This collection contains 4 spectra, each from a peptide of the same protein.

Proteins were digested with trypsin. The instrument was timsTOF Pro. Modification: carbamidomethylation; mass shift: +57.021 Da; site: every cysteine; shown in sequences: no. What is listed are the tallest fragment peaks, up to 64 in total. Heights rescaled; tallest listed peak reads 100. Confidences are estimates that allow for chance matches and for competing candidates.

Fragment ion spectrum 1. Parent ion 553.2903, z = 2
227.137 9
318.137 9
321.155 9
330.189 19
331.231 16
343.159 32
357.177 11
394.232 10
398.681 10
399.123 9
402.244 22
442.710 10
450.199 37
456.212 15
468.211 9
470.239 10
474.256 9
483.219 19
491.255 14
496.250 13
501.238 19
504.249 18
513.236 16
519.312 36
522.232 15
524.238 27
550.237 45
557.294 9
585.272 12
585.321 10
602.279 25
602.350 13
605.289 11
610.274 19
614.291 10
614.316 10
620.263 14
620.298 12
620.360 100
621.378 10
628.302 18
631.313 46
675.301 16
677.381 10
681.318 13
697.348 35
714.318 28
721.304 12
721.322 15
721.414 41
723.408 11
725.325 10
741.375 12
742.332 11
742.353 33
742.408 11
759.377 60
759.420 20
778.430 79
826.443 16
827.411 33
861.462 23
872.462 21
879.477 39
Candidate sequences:
* EPTGTTSTAIK: almost certain, 99%
Marked peaks: 331.231 (y3); 357.177 (internal-PTGT); 468.211 (b5-H2O); 519.312 (y5); 602.350 (y6-H2O); 620.360 (y6); 721.414 (y7); 778.430 (y8); 861.462 (y9-H2O); 879.477 (y9)

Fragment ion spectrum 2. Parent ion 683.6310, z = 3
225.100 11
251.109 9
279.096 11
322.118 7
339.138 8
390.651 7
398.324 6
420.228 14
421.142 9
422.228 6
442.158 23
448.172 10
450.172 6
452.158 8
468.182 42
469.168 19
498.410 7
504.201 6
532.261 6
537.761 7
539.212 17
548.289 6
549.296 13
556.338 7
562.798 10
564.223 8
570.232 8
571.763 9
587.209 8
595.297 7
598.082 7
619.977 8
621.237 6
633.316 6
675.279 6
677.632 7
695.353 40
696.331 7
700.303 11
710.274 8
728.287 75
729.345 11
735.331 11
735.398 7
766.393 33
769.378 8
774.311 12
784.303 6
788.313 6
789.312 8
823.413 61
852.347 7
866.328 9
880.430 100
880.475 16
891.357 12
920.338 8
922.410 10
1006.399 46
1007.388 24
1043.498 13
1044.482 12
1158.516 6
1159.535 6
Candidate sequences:
* SHNEPYYDYGGAFQCLK: almost certain, 99%
Marked peaks: 225.100 (b2); 279.096 (internal-YD); 322.118 (b3-NH3); 339.138 (b3); 420.228 (y3); 442.158 (internal-YYD); 450.172 (b4-H2O); 468.182 (b4); 539.212 (internal-PYYD); 548.289 (y4); 677.632 (prec-H2O^3); 695.353 (y5); 700.303 (a6); 728.287 (b6); 766.393 (y6); 823.413 (y7); 880.430 (y8); 891.357 (b7); 1006.399 (b8); 1043.498 (y9); 1158.516 (y10)

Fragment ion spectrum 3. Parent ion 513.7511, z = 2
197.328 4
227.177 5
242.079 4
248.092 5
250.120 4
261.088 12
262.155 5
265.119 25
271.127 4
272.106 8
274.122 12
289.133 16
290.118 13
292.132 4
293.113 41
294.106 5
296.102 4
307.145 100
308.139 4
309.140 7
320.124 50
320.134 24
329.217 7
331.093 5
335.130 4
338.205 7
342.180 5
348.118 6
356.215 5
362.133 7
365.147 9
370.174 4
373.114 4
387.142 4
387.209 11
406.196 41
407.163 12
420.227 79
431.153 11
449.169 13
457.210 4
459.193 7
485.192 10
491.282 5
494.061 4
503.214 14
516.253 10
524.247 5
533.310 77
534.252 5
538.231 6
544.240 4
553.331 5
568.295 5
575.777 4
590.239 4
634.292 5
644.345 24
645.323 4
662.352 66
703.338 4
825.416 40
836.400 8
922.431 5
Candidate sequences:
* SNYELLCK: almost certain, 99%
Marked peaks: 227.177 (internal-LL); 265.119 (internal-YE-CO); 274.122 (internal-LC); 289.133 (y2-H2O); 290.118 (y2-NH3); 293.113 (internal-YE); 307.145 (y2); 338.205 (internal-ELL-H2O); 348.118 (b3-NH3); 356.215 (internal-ELL); 365.147 (b3); 406.196 (internal-YEL); 420.227 (y3); 533.310 (y4); 590.239 (b5-NH3); 644.345 (y5-H2O); 645.323 (y5-NH3); 662.352 (y5); 825.416 (y6); 922.431 (y7-NH3)

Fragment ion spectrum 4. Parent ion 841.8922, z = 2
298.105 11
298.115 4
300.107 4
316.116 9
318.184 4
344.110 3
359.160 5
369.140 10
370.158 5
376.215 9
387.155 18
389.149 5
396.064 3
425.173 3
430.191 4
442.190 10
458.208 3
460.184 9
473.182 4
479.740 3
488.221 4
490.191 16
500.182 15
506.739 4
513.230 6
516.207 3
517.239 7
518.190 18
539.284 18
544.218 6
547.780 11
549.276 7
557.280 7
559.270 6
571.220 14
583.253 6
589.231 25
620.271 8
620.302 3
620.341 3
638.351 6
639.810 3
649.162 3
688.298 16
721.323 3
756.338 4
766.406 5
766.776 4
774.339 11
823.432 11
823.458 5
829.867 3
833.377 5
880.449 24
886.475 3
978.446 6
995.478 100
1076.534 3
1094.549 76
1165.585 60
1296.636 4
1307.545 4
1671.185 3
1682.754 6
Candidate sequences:
* EADAMAVDGGQVYTAGK: almost certain, 99%
Marked peaks: 298.105 (b3-H2O); 316.116 (b3); 369.140 (b4-H2O); 376.215 (y4); 387.155 (b4); 389.149 (internal-ADAM); 500.182 (b5-H2O); 518.190 (b5); 539.284 (y5); 547.780 (y11^2); 571.220 (b6-H2O); 589.231 (b6); 620.341 (y6-H2O); 638.351 (y6); 639.810 (y13-H2O^2); 688.298 (b7); 766.406 (y7); 823.432 (y8); 833.377 (prec-NH3^2); 880.449 (y9); 978.446 (y10-NH3); 995.478 (y10); 1076.534 (y11-H2O); 1094.549 (y11); 1165.585 (y12); 1296.636 (y13); 1307.545 (b13)

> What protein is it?
Serotransferrin (tfa, A0A8D0AFZ3, Sander lucioperca).

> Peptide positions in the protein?
SHNEPYYDYGGAFQCLK (192-208), SNYELLCK (228-235), EPTGTTSTAIK (334-344), EADAMAVDGGQVYTAGK (391-407).

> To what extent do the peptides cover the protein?
Residue count: 53 covered of 696 total (8%).